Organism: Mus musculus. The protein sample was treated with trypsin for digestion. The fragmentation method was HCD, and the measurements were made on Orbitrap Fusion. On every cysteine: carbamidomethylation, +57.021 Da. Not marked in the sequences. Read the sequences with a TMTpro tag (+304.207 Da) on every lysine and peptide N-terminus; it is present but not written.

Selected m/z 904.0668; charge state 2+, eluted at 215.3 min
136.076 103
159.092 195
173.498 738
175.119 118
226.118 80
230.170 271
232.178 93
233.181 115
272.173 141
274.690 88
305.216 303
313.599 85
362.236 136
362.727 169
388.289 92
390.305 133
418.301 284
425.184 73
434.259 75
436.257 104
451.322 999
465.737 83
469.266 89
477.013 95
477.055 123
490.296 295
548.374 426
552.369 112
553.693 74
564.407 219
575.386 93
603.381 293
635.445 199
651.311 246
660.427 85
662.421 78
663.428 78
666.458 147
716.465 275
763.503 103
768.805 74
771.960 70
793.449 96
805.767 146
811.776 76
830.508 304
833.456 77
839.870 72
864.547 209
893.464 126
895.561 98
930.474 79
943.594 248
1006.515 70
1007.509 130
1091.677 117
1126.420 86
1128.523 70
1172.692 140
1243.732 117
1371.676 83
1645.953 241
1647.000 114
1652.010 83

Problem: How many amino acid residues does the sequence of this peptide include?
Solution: Peptide length = 11 residues.

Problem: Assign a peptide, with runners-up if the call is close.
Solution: GQILNLTQALK (prob. 99%)

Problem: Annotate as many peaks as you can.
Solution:
305.216: intact tag
362.236: b1
451.322: y1
490.296: b2
564.407: y2
575.386: a3
603.381: b3
635.445: y3
716.465: b4
763.503: y4
830.508: b5
864.547: y5
895.561: prec-17(2+)
943.594: b6
1091.677: y7
1172.692: b8
1243.732: b9